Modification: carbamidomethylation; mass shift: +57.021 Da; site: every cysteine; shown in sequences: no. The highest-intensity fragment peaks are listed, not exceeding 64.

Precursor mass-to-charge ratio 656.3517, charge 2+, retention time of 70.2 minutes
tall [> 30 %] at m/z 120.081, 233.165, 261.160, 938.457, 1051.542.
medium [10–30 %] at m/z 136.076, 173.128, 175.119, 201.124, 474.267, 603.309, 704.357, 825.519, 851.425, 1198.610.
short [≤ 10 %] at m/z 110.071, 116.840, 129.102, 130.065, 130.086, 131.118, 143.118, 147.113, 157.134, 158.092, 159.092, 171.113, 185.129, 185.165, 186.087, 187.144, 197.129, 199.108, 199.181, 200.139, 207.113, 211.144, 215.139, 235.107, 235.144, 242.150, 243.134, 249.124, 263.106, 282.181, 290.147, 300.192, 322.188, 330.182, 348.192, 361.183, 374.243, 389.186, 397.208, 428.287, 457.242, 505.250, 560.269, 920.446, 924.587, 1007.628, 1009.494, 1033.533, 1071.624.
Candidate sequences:
- IFISFTELADR 99%
Molecular formula: C61H94N14O18
Monoisotopic mass: 1310.6871 Da
Precursor mass error: +1.4 ppm
Intensity explained: 78%
Backbone bonds with an ion: 10 of 10
From protein: Adaptor protein MecA (GQ588_11480, A0A857DL45)
Location: 13-23
Taxon: Dehalobacter restrictus
Fragment assignments:
y1 175.119
y2 290.147
y3 361.183
y4 474.267
y5 603.309
y6 704.357
y7 851.425
y8 938.457
y9 1051.542
y10 1198.610
b2 261.160
b3 374.243
y1-17 158.092
y4-17 457.242
y8-18 920.446
y9-18 1033.533
a2 233.165
internal LA-28 157.134
internal IS-28 173.128
internal LA 185.129
internal IS 201.124
internal SF-28 207.113
internal EL-28 215.139
internal SF 235.107
internal EL 243.134
internal FT 249.124
internal FIS-18 330.182
internal FIS 348.192
immonium F 120.081

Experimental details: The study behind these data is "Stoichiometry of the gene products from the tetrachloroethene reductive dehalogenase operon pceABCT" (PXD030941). The sample was obtained from Dehalobacter restrictus. The digesting enzyme was trypsin. MS instrument: Orbitrap Exploris 480 | fragmentation: HCD.